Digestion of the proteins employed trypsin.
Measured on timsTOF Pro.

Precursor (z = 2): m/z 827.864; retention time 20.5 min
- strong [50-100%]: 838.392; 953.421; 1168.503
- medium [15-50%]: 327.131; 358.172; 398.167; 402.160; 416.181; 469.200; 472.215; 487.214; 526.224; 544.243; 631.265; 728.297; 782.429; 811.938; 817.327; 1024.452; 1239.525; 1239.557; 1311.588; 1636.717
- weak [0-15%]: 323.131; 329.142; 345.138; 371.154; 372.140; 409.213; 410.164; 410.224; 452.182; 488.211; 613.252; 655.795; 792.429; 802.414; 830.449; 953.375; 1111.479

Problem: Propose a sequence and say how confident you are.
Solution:
1. ADGTAAGSADPTC[+57.0215]AAYR, very strong, 99%

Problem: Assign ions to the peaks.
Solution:
  327.131 b4-18
  345.138 b4
  371.154 internal-SADP
  398.167 b5-18
  409.213 y3
  416.181 b5
  469.200 b6-18
  487.214 b6
  526.224 b7-18
  544.243 b7
  613.252 b8-18
  631.265 b8
  655.795 y13^2+
  817.327 b10
  838.392 y7
  953.421 y8
  1024.452 y9
  1111.479 y10
  1168.503 y11
  1239.557 y12

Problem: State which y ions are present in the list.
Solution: y3, y7, y8, y9, y10, y11, y12 and y13.

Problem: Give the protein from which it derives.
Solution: OAR protein (CCNA_00776, A0A0H3C5J4), residues 1138 to 1154.